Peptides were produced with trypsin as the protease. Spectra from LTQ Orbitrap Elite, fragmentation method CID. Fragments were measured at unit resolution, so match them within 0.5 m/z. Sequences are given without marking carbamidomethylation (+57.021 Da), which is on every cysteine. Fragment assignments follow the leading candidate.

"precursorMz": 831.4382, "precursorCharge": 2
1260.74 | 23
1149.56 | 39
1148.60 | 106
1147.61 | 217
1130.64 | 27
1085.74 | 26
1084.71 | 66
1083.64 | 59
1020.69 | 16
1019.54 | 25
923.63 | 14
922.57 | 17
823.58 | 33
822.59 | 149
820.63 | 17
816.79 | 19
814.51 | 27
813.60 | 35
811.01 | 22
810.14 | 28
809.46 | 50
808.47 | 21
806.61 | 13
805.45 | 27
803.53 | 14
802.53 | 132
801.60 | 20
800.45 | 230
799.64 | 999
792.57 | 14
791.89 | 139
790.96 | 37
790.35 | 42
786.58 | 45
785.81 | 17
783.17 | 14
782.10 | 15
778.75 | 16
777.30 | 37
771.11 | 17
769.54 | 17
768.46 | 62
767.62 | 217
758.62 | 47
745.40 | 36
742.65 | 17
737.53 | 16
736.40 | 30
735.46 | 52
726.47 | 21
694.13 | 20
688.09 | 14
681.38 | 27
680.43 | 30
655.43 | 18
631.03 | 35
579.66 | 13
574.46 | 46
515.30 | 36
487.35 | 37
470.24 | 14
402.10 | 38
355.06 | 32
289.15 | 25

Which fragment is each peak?
680.43 = y5; 809.46 = y6 +E; 1147.61 = y9 +PKI; 574.46 = y9^2; 1260.74 = y10 +L; 631.03 = y10^2; 767.62 = y12^2 +CL; 289.15 = b3 +GAC; 402.10 = b4 +L; 515.30 = b5 +L; 1083.64 = b10; 1130.64 = y9-NH3; 487.35 = a5; 822.59 = parent-H2O^2; 1148.60 = y9 M+1

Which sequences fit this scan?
{"GACLLPKIETM(+15.99)REK": 0.99}